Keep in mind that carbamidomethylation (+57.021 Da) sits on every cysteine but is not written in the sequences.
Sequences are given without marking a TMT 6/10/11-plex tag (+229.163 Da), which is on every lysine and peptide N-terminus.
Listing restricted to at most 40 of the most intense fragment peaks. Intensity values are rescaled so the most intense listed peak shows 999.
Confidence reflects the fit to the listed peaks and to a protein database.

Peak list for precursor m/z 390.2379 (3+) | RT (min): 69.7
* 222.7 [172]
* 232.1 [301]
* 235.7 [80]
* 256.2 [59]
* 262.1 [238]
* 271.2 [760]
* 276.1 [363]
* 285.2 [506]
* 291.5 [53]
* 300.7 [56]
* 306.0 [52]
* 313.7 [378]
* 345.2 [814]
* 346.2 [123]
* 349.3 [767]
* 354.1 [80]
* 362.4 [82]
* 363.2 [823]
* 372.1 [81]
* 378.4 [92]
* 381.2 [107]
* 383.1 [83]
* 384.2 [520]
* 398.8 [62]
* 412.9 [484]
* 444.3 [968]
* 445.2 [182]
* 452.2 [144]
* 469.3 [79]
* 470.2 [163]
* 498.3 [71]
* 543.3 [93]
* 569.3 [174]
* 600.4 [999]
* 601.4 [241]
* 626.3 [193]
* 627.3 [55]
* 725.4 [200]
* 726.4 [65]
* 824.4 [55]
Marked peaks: y4(2+) (222.7) | y2 (232.1) | b2(2+) (235.7) | b3(2+) (285.2) | y6(2+) (300.7) | b4(2+) (313.7) | y3 (345.2) | b5(2+) (363.2) | b1 (383.1) | prec-H2O(3+) (384.2) | b6(2+) (412.9) | y4 (444.3) | y4 isotope (445.2) | b2-H2O (452.2) | b7(2+) (469.3) | b2 (470.2) | b8(2+) (498.3) | y5 (543.3) | b3 (569.3) | y6 (600.4) | y6 isotope (601.4) | b4 (626.3) | b4 isotope (627.3) | b5 (725.4) | b5 isotope (726.4) | b6 (824.4)
First choice: H[+15.9949]SVGVVIGR
Estimated probability: 90%
Modifications: oxidation on H1 | Matched intensity: 73% | Cleavages seen: 8 of 8 | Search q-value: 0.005 | Protein's organism: Mus musculus | Measured neutral mass: 1167.692 Da | Order taken from the database: none

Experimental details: In terms of species, the sample is from Mus musculus. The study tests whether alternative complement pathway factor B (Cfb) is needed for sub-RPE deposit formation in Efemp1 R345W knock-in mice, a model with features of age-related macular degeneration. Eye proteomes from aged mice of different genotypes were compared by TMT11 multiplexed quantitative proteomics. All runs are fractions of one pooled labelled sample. Peptides were generated by digestion with trypsin. The instrument was Orbitrap Fusion Lumos, and the fragmentation method was CID. Fragment m/z values are accurate only to about 0.5.